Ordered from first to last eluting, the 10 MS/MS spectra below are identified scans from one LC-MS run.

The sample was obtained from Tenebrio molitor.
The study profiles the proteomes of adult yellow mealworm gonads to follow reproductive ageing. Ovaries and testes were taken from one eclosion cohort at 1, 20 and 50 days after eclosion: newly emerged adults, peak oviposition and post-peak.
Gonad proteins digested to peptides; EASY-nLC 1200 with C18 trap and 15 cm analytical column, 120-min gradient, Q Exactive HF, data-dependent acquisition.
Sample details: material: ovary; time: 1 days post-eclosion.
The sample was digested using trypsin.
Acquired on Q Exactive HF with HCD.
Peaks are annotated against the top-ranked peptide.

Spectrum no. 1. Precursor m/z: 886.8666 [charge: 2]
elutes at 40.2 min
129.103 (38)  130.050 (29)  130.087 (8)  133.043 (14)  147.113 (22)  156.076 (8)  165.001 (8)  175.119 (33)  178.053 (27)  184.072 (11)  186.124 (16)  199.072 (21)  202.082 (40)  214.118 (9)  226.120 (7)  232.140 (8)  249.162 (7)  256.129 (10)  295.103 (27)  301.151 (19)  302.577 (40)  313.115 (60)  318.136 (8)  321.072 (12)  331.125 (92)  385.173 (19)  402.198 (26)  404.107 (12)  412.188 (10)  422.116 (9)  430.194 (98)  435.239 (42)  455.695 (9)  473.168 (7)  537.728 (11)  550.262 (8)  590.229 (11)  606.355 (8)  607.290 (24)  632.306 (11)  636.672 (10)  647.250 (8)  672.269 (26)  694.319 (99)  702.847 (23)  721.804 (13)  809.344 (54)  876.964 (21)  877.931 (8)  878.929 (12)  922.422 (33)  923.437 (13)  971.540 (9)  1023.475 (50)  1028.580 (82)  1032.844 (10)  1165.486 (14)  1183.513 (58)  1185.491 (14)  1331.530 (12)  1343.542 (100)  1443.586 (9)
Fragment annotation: y1 (147.11) | y3 (435.24) | y4 (550.26) | y5 (607.29) | y6 (694.32) | y7 (809.34) | y8 (922.42) | y9 (1023.48) | y10 (1183.51) | y11 (1343.54) | y11 2+ (672.27) | y12 2+ (721.80) | b1 (130.05) | b3 (331.13) | b4 (430.19) | b5 (590.23) | y1-H2O (129.10) | y1-NH3 (130.09) | y10-H2O (1165.49) | b2-H2O (199.07) | b3-H2O (313.12) | b4-H2O (412.19) | a4 (402.20) | internal-SN-H2O (184.07) | internal-NV-CO (186.12) | internal-SN (202.08) | internal-NV (214.12) | internal-SNV (301.15) | internal-C(+57.02)C(+57.02)T-H2O (404.11) | internal-C(+57.02)C(+57.02)T (422.12) | immonium C(cam) (133.04)
Leading candidate: (+42.01)-SSNVC(+57.02)C(+57.02)TIDSGDC(+57.02)KK
Posterior probability: 99%
Lower-ranked matches: none

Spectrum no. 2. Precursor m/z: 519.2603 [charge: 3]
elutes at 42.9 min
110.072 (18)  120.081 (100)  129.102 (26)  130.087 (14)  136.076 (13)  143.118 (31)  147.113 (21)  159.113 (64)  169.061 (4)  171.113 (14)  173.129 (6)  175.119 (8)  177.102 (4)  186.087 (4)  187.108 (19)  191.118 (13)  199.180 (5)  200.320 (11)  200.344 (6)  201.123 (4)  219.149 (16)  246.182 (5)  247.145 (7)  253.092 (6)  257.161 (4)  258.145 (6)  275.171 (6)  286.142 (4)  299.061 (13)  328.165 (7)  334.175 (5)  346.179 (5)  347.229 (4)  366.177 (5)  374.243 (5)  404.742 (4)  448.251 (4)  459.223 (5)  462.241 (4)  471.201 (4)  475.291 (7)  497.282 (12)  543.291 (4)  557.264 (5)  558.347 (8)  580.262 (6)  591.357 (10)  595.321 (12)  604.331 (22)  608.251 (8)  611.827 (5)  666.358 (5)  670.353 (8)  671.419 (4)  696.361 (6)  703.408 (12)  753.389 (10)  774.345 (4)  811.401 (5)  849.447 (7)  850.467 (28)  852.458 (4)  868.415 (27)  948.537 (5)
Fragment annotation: y1 (147.11) | y2 (246.18) | y3 (347.23) | y5 (591.36) | y8 (849.45) | y10 2+ (543.29) | y11 2+ (611.83) | b4 (471.20) | b5 (608.25) | y1-H2O (129.10) | y1-NH3 (130.09) | a2 (191.12) | a5 (580.26) | internal-PFT-H2O (328.17) | internal-PFT (346.18) | immonium H (110.07) | immonium F (120.08)
Leading candidate: FADHHVNGSPFTVK
Posterior probability: 99%
Lower-ranked matches: none

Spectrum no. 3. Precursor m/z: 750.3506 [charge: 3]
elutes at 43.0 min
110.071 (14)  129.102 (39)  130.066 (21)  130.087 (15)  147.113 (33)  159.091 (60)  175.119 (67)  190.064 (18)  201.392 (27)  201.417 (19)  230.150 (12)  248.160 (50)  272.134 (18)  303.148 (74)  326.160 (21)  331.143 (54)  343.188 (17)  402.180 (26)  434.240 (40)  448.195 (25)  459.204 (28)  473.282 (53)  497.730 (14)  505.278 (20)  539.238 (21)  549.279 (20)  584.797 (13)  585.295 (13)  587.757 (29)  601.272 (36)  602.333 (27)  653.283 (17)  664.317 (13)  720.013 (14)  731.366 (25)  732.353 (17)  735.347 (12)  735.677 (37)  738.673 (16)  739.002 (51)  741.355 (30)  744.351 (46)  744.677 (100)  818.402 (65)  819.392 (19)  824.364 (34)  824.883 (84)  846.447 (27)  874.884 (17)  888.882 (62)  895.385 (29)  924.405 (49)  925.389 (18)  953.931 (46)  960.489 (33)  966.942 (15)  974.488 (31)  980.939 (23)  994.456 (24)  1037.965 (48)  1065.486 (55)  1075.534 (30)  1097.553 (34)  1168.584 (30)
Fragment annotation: y1 (175.12) | y4 (473.28) | y5 (602.33) | y6 (731.37) | y7 (818.40) | y9 (974.49) | y10 (1075.53) | y14 2+ (824.88) | y16 2+ (953.93) | b2 (343.19) | b4 (601.27) | b6 2+ (459.20) | b8 2+ (587.76) | b13 2+ (824.36) | b14 2+ (888.88) | b15 2+ (924.41) | b16 2+ (980.94) | b17 2+ (1037.97) | y2-NH3 (272.13) | y5-NH3 (585.30) | b2-NH3 (326.16) | p-H2O 3+ (744.35) | p-NH3 3+ (744.68) | immonium W (159.09)
Leading candidate: WREEC(+57.02)RQETGVSEEAINR
Posterior probability: 99%
Lower-ranked matches: none

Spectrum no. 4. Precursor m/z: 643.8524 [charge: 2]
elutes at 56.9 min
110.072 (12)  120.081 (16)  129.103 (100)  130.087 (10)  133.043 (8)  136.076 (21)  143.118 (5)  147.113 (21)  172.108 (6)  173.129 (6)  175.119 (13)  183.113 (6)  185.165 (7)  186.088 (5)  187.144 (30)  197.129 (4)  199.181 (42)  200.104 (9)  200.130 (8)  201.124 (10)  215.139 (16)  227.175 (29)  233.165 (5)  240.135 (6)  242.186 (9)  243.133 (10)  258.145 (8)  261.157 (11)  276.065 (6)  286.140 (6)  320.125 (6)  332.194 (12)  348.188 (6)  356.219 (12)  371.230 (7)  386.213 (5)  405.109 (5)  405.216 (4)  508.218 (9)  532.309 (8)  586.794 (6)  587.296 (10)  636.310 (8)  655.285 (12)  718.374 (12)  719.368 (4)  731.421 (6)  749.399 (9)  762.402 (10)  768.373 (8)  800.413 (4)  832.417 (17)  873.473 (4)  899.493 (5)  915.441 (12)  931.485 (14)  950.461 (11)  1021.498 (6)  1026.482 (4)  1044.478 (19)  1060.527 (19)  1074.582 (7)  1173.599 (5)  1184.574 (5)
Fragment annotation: y1 (147.11) | y2 (261.16) | y3 (332.19) | y5 (532.31) | y7 (718.37) | y8 (832.42) | y9 (931.49) | y10 (1060.53) | b2 (227.18) | b3 (356.22) | y1-H2O (129.10) | y1-NH3 (130.09) | a2 (199.18)
Leading candidate: ILEVNGESIANK
Posterior probability: 99%
Lower-ranked matches: none
Apparently also in the isolation window: LKEFLFC(+57.02)SNK, charge 2, m/z 643.34; its peaks: b2 (242.19) | y3 (348.19) | b3 (371.23) | y4 (508.22) | y5 (655.29) | y6 (768.37) | y7 (915.44) | y8 (1044.48)

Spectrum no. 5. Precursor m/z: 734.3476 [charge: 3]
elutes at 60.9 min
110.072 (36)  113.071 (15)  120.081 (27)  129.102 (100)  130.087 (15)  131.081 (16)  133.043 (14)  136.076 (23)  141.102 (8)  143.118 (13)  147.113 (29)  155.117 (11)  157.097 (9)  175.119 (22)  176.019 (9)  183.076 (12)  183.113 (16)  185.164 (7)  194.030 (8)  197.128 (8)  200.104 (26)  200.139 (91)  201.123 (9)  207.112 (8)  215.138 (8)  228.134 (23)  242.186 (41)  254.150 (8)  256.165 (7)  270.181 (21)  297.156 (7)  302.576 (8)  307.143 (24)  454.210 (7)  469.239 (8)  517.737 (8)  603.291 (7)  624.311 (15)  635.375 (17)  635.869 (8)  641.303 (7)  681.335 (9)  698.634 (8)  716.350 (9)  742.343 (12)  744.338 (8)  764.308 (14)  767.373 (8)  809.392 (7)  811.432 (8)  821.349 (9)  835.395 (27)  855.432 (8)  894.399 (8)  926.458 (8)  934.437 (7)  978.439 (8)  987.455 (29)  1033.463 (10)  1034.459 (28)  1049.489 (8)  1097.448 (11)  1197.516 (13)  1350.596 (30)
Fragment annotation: y1 (147.11) | y5 (603.29) | y9 (1033.46) | y12 (1350.60) | y13 2+ (744.34) | y16 2+ (894.40) | y18 2+ (987.46) | b2 (228.13) | y1-H2O (129.10) | y1-NH3 (130.09) | y18-H2O 2+ (978.44) | b3-H2O (297.16) | a2 (200.14) | immonium H (110.07) | immonium Y (136.08)
Leading candidate: NISVNSVHPGYVDTDMTSHK
Posterior probability: 90%
Lower-ranked matches: none

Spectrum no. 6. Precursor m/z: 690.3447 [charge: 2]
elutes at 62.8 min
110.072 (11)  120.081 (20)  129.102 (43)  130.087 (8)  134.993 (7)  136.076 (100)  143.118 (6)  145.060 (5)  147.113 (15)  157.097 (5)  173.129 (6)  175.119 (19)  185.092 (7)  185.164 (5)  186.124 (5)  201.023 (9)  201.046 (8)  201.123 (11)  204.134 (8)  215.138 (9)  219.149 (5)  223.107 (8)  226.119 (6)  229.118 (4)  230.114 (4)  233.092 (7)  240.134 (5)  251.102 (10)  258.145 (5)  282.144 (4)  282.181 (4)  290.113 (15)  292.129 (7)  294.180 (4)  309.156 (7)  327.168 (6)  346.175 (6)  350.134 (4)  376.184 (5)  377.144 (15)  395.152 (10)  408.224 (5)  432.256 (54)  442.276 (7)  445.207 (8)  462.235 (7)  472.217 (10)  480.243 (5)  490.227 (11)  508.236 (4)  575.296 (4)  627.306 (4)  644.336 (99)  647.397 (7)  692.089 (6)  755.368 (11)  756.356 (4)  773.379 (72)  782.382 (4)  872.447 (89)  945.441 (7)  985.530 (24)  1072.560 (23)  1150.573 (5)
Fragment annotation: y1 (175.12) | y4 (432.26) | y6 (644.34) | y7 (773.38) | y8 (872.45) | y9 (985.53) | y10 (1072.56) | b2 (145.06) | b4 (395.15) | b5 (508.24) | y6-NH3 (627.31) | y7-H2O (755.37) | y7-NH3 (756.36) | b3-H2O (290.11) | b4-H2O (377.14) | b5-H2O (490.23) | a5 (480.24) | internal-SL-CO (173.13) | internal-SL (201.12) | internal-SY-CO (223.11) | internal-VE (229.12) | internal-SY-H2O (233.09) | internal-GTV-H2O (240.13) | internal-SY (251.10) | internal-GTV (258.15) | immonium Y (136.08)
Leading candidate: GSYSLVEPDGTVR
Posterior probability: 99%
Lower-ranked matches: none

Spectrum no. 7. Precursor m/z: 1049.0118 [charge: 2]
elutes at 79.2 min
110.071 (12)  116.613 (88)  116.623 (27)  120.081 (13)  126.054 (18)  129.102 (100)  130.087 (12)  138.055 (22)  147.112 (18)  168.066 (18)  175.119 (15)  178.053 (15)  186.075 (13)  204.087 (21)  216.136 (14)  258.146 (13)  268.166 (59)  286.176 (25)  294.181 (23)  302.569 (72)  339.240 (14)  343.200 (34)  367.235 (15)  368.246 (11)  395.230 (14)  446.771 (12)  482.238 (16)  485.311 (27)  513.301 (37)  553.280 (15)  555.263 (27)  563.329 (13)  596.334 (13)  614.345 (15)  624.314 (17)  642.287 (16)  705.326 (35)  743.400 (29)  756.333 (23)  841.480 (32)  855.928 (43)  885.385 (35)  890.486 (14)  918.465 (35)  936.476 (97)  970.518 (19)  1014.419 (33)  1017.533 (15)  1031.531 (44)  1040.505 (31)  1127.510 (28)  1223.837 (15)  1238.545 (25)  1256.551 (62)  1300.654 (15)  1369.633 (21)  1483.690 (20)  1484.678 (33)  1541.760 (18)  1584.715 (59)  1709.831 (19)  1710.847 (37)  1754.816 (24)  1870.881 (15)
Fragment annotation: y1 (147.11) | y2 (294.18) | y3 (395.23) | y4 (555.26) | y5 (642.29) | y6 (756.33) | y7 (885.39) | y8 (1014.42) | y9 (1127.51) | y10 (1256.55) | y11 (1369.63) | y12 (1483.69) | y13 (1584.72) | y15 (1754.82) | b3 (343.20) | b5 (513.30) | b6 (614.35) | b8 (841.48) | b9 (970.52) | y1-H2O (129.10) | y1-NH3 (130.09) | y10-H2O (1238.55) | b6-H2O (596.33) | a5 (485.31) | p-NH3 2+ (1040.51) | immonium F (120.08)
Leading candidate: KVDGITNIELEENSC(+57.02)TFK
Posterior probability: 99%
Lower-ranked matches: none

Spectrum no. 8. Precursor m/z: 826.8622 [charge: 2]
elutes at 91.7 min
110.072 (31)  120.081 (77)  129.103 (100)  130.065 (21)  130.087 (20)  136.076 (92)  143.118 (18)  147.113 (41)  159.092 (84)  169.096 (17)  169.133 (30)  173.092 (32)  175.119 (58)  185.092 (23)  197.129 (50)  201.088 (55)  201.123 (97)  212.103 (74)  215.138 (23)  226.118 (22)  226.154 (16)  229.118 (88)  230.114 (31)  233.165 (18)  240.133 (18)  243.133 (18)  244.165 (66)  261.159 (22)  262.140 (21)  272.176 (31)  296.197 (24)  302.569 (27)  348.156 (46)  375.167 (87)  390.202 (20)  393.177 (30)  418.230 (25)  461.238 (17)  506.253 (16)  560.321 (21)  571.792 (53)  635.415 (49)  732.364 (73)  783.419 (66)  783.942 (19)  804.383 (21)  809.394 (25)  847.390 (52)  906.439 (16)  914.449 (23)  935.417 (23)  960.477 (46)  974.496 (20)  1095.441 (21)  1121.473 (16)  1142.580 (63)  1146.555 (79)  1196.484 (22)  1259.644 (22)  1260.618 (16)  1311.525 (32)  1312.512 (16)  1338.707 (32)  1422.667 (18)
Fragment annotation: y1 (147.11) | y2 (262.14) | y4 (418.23) | y8 (935.42) | y9 (1095.44) | y10 (1196.48) | y11 (1311.53) | b2 (229.12) | y1-H2O (129.10) | y1-NH3 (130.09) | a2 (201.12)
Leading candidate: DLLDTC(+57.02)C(+57.02)DELGVDK
Posterior probability: 99%
Lower-ranked matches: none

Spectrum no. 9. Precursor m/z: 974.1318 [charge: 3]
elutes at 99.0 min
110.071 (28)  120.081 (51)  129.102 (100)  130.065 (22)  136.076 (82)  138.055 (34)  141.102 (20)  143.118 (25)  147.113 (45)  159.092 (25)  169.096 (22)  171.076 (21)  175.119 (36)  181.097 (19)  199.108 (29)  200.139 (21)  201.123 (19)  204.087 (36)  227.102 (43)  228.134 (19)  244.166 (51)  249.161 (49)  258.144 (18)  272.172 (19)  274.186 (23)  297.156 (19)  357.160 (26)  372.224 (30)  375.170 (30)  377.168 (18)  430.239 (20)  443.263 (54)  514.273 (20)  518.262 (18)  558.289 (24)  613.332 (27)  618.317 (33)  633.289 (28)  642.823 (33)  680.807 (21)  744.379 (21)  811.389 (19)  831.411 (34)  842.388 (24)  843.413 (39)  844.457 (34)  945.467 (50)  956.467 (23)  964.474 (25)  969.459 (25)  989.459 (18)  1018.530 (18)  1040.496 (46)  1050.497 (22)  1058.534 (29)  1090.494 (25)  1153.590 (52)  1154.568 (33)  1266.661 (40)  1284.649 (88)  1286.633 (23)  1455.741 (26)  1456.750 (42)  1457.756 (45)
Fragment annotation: y1 (147.11) | y5 (443.26) | y6 (558.29) | y8 (744.38) | y9 (831.41) | y10 (945.47) | y11 (1058.53) | y13 (1284.65) | y13 2+ (642.82) | y1-H2O (129.10) | y2-H2O (200.14) | y2-NH3 (201.12) | b5-H2O (514.27) | b6-H2O (613.33) | a2 (249.16) | internal-ASV (258.14) | internal-GPAA (297.16) | internal-PASVY (518.26) | internal-PASVYD (633.29) | immonium Y (136.08)
Leading candidate: YLPASVYDDQIQNEPEINSSVDGPAAK
Posterior probability: 90%
Lower-ranked matches: none

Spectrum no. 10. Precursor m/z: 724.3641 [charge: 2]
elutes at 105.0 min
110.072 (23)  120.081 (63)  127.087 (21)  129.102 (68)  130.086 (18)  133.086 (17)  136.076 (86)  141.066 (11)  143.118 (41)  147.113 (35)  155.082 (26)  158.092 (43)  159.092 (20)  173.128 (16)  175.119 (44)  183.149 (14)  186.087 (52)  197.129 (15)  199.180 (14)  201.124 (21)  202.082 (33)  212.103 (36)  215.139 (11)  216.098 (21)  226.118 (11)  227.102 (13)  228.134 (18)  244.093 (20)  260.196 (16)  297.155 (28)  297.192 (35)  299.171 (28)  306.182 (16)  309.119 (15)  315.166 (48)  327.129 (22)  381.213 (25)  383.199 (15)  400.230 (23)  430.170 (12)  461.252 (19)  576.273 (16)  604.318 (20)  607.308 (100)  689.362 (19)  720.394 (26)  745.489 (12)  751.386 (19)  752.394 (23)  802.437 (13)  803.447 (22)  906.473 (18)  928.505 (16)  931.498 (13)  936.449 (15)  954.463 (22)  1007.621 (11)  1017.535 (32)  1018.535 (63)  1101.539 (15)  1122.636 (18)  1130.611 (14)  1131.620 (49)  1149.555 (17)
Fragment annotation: y1 (147.11) | y3 (381.21) | y5 (607.31) | y6 (720.39) | y7 (906.47) | y9 (1149.56) | b2 (186.09) | b3 (299.17) | y1-H2O (129.10) | y1-NH3 (130.09) | a2 (158.09) | internal-NEW (430.17) | immonium F (120.08) | immonium W (159.09)
Leading candidate: NAINEWLPEFSK
Posterior probability: 99%
Lower-ranked matches: none